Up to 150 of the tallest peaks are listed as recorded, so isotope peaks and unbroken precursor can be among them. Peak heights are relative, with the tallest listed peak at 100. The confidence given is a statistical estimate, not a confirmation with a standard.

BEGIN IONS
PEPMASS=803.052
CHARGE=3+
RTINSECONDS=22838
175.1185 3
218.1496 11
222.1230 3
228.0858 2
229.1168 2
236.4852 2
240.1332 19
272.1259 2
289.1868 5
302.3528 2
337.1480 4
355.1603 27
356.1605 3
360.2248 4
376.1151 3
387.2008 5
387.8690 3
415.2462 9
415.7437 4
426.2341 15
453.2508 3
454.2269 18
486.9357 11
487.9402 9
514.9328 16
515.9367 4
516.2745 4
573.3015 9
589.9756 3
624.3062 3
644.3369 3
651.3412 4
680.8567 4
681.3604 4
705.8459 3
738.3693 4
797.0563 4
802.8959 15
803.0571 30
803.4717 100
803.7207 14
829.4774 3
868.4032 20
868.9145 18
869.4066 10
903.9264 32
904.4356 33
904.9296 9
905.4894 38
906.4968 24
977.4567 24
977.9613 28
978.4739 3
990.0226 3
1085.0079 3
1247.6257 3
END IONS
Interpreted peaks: 218.1496 (y2+), 289.1868 (y3+), 360.2248 (y4+), 829.4774 (y8+), 415.2462 (y8++), 1247.6257 (y12+), 624.3062 (y12++), 680.8567 (y13++), 738.3693 (y14++), 868.4032 (y16++), 903.9264 (y17++), 977.4567 (y18++), 240.1332 (b2+), 355.1603 (b3+), 454.2269 (b4+), 222.1230 (b2-H2O+), 337.1480 (b3-H2O+), 426.2341 (a4+), 797.0563 (precursor-H2O+++), 229.1168 (int(DL)), 376.1151 (int(MED)), 356.1605 (b3+ isotope), 415.7437 (y8++ isotope), 681.3604 (y13++ isotope), 904.4356 (y17++ isotope), 904.9296 (y17++ 2nd isotope), 977.9613 (y18++ isotope)
Peptide call: (pyro)-QKDVFAMEDLSESDAREIAAAK, secure, 99%
Modified residues: cyclisation to pyroglutamate on the N-terminus
Elemental formula: C102H163N27O38S
Bonds covered: 12 of 21
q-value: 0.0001
Measured neutral mass: 2406.134 Da
Order taken from the database: Q1-K2, M7-E8, S11-D14, A15-I18, A21-K22

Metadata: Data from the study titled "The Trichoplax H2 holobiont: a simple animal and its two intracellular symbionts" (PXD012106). Biological source: Trichoplax sp. H2. The proteins had been digested by trypsin. The spectra come from Q Exactive, and fragmentation was by HCD.